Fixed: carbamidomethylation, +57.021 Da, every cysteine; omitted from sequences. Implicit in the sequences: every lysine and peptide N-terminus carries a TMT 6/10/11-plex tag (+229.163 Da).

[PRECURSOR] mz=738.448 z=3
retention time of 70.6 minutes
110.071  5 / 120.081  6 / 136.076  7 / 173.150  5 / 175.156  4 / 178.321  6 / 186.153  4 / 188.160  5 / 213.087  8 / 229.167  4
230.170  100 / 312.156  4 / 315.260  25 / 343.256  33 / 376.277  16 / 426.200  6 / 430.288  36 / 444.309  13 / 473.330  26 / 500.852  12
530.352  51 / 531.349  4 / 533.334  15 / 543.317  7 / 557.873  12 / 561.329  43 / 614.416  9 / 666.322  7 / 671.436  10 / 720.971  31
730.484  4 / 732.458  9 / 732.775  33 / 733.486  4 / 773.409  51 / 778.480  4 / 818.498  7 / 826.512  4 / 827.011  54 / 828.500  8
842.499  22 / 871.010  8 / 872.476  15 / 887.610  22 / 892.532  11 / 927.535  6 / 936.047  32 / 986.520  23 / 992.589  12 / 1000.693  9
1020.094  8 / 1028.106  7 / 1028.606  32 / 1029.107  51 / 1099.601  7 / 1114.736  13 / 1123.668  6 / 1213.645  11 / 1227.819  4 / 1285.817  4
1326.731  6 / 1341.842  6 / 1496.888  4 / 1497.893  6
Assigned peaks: 376.28 -> y1; 473.33 -> y2; 530.35 -> y3; 887.61 -> y4; 444.31 -> y4^2; 1000.69 -> y5; 500.85 -> y5^2; 1114.74 -> y6; 557.87 -> y6^2; 1227.82 -> y7; 614.42 -> y7^2; 671.44 -> y8^2; 720.97 -> y9^2; 778.48 -> y10^2; 827.01 -> y11^2; 892.53 -> y12^2; 936.05 -> y13^2; 343.26 -> b1; 430.29 -> b2; 561.33 -> b3; 773.41 -> b5; 872.48 -> b6; 986.52 -> b7; 1099.60 -> b8; 1213.65 -> b9; 1326.73 -> b10; 842.50 -> b11^2; 871.01 -> b12^2; 818.50 -> y11-17^2; 927.54 -> y13-17^2; 543.32 -> b3-18; 315.26 -> a1; 533.33 -> a3; 732.78 -> precursor-17^3; 213.09 -> internal PD; 312.16 -> internal PDV; 426.20 -> internal PDVN; 230.17 -> intact tag
Proposed sequence: ISMPDVNLNLKGPK
How sure: 0.99
Mods: only the fixed ones | Formula: C91[13C]12H176N21[15N]3O26S | Matched intensity: 78% | Protein: Neuroblast differentiation-associated protein AHNAK (AHNAK, Q09666) | Residues: 2184-2197 | Measured neutral mass: 2212.322 Da

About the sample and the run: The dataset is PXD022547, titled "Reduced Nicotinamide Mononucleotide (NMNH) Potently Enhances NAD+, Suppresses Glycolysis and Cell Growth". Sample origin: Homo sapiens. The study tests whether reduced nicotinamide mononucleotide (NMNH) raises NAD+ and NADH more strongly than NMN and how it affects glycolysis, the TCA cycle and cell growth. Proteomics of human cultured cells treated with NMNH or control used TMT sixplex labelling, so each run holds a mix of conditions, apparently split into HPLC fractions. The sample: material: cultured cells. Proteins were cut into peptides with trypsin. Instrument used: Orbitrap Fusion Lumos. Fragmentation used: HCD.